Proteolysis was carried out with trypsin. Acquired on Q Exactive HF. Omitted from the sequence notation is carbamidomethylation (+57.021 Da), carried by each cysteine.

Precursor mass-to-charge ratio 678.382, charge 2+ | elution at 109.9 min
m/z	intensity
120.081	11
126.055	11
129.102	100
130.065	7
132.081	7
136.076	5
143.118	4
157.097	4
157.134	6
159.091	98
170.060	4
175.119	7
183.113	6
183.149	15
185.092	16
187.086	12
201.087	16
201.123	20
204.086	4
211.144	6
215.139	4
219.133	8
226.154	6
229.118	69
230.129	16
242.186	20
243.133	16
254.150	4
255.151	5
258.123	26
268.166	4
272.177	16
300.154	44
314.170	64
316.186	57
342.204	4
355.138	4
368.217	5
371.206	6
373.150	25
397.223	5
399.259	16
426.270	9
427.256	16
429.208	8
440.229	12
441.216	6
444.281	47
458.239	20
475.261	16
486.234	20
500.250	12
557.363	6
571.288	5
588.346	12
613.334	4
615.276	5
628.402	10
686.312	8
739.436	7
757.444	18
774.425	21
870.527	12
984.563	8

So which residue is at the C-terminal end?
L/I (leucine or isoleucine).

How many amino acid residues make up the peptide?
12 residues in total.

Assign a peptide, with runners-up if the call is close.
  IDAWLEAIKPSL (99%)

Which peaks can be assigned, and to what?
159.091: immonium W, 229.118: b2, 314.170: int(LEA), 316.186: y3, 444.281: y4, 300.154: b3, 258.123: int(AW), 373.150: int(DAW), 242.186: int(IK), 486.234: b4, 458.239: a4, 201.123: a2, 757.444: y7, 201.087: int(EA), 185.092: int(PS), 243.133: int(LE), 230.129: int(AW-CO), 427.256: y4-NH3, 500.250: int(AWLE), 870.527: y8, 628.402: y6, 426.270: y4-H2O, 219.133: y2, 739.436: y7-H2O, 226.154: int(KP), 557.363: y5, 371.206: int(AWL), 215.139: int(LE-CO), 157.097: int(PS-CO)

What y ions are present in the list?
y2, y3, y4, y5, y6, y7 and y8.

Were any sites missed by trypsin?
Zero.

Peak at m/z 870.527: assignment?
It is y8 at m/z 870.527: the last 8 residues (LEAIKPSL), charge 1+.